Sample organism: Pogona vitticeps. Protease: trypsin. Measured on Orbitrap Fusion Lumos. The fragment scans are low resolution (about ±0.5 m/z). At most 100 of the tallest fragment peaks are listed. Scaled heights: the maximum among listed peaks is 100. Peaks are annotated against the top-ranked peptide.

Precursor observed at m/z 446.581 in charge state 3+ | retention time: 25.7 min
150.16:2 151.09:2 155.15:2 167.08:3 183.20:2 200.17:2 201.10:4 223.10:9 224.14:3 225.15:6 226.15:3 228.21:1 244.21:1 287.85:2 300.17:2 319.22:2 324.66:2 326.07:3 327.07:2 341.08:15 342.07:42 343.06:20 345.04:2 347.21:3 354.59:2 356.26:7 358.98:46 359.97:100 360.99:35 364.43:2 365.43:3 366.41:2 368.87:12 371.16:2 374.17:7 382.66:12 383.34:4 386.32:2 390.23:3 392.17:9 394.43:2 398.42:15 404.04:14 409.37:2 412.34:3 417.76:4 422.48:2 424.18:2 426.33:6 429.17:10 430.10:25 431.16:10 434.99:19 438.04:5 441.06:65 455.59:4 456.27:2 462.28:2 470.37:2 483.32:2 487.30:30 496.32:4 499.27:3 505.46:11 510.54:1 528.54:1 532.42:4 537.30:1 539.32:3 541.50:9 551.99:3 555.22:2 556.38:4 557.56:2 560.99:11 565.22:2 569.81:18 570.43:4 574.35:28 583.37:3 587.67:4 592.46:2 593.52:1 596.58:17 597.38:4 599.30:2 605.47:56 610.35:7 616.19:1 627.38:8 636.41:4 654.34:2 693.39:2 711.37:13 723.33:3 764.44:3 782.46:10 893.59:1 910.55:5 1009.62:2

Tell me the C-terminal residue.
Lysine [K].

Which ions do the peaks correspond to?
y6(2+) (356.26) | b7(2+) or y7-18(2+) (382.66) | y3 (390.23) | y7(2+) or b11-18(3+) (392.17) | y11(3+) (404.04) | b8(2+) (426.33) | y4 (487.30) | y9(2+) (505.46) | b5-17 (539.32) | y10-18(2+) (560.99) | y10(2+) (569.81) | y5 (574.35) | b11(2+) or y11-18(2+) (596.58) | y11(2+) (605.47) | b6 (627.38) | y6 (711.37) | b7 (764.44) | y7 (782.46) | y8 (910.55) | y9 (1009.62)

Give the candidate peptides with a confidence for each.
KAEVQAHSPSRK
Estimated confidence: 99%

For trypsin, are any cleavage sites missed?
2, namely after K1 and R11.

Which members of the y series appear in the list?
y3, y4, y5, y6, y7, y8, y9, y10 and y11.

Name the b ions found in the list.
b6, b7 and b8.

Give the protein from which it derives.
Microtubule-associated protein (MAP2, A0A6J0SJ26), residues 1595 to 1606.